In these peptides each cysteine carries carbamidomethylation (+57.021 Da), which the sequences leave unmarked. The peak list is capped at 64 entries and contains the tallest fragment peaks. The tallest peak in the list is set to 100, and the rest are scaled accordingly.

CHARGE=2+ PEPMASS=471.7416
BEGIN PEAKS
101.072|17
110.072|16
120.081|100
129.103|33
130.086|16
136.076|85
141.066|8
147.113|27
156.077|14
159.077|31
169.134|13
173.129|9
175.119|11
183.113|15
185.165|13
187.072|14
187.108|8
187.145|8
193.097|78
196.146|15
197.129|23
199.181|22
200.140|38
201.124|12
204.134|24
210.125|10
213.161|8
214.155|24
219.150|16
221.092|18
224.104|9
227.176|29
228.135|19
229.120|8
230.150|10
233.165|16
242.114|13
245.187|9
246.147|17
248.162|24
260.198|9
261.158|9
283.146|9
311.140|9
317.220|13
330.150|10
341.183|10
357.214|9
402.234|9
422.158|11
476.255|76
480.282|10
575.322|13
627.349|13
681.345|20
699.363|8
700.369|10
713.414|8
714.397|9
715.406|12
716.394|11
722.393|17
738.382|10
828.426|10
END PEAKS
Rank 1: GYFVPMTK
Match confidence: 99%
Not ruled out: none in contention
Mods: none
Chemical formula: C45H67N9O11S
Monoisotopic mass: 941.4681 Da
Mass error: +0.6 ppm
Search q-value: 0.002
Residues whose order the peaks leave open: G1-Y2, P5-M6
Annotated peaks: F immonium = 120.081, y1-H2O = 129.103, y1-NH3 = 130.086, Y immonium = 136.076, y1 = 147.113, a2 = 193.097, b2 = 221.092, y2-H2O = 230.150, y2 = 248.162, internal-PMT = 330.150, y4 = 476.255, y5 = 575.322, y6 = 722.393

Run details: Cleavage enzyme: trypsin. Fragmentation used: HCD.